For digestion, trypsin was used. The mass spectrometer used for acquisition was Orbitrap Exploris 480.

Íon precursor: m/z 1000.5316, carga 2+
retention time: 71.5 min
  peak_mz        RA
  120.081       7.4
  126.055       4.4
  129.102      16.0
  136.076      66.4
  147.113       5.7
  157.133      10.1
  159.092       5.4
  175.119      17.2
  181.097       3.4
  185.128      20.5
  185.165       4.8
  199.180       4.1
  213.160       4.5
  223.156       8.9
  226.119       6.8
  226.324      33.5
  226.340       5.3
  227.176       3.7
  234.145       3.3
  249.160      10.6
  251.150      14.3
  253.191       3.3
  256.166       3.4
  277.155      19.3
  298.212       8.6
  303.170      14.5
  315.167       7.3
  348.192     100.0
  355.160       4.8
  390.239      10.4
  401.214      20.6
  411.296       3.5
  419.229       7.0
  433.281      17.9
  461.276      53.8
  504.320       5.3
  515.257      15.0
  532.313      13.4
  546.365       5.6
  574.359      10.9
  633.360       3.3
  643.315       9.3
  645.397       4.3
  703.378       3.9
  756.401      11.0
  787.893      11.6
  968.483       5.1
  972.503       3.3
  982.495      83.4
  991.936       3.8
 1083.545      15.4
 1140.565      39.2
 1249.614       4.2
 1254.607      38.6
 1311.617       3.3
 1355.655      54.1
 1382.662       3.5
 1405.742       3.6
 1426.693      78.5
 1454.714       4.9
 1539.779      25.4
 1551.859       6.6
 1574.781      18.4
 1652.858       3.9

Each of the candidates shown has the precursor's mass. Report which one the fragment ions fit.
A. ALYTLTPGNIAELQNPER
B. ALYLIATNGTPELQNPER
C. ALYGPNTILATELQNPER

(B)
b and y ions matched in the spectrum: 8 for A, 18 for B and 8 for C.

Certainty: fairly confident
Peak identities:
136.076,Y immonium
157.133,a2
175.119,y1
185.128,b2
199.180,internal-LI-CO
227.176,internal-LI
249.160,internal-LY-CO
277.155,internal-LY
298.212,internal-LIA
348.192,b3
390.239,internal-LYL
401.214,y3
433.281,a4
461.276,b4
515.257,y4
546.365,a5
574.359,b5
643.315,y5
645.397,b6
756.401,y6
982.495,y8
1083.545,y9
1140.565,y10
1254.607,y11
1355.655,y12
1426.693,y13
1539.779,y14
1652.858,y15